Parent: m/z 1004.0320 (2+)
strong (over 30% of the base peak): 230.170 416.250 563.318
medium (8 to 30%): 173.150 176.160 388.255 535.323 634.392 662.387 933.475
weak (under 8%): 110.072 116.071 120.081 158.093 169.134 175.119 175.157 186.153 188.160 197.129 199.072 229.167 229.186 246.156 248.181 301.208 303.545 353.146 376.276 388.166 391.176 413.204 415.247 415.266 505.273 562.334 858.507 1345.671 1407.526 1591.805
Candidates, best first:
1) [TMT6plex]-WFVPVTDNSVQSATAR (prob. 0.99)
Modified residues: a TMT 6/10/11-plex tag on the N-terminus; Theoretical neutral mass: 2006.0424 Da; Precursor mass error: +3.5 ppm; Intensity explained: 82%; Bonds covered: 8 of 15; Precursor neutral mass: 2006.049 Da; Order taken from the database: P4-V5, T6-D7, N8-Q11, S12-T14
Assignments: 175.119 (y1 +R), 246.156 (y2 +A), 505.273 (y5 +SAT), 933.475 (y9), 1345.671 (y13), 1591.805 (y15 +FV), 416.250 (b1 +[TMT6plex]-W), 563.318 (b2 +F), 662.387 (b3 +V), 858.507 (b5 +PV), 158.093 (y1-NH3), 388.255 (a1), 535.323 (a2), 634.392 (a3), 169.134 (internal-VP-CO), 197.129 (internal-VP), 413.204 (internal-PVTD), 120.081 (immonium F), 230.170 (intact tag)

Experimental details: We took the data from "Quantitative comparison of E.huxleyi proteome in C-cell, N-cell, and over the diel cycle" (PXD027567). Sample: Emiliania huxleyi. Protease used: trypsin. Measured on Q Exactive HF (HCD).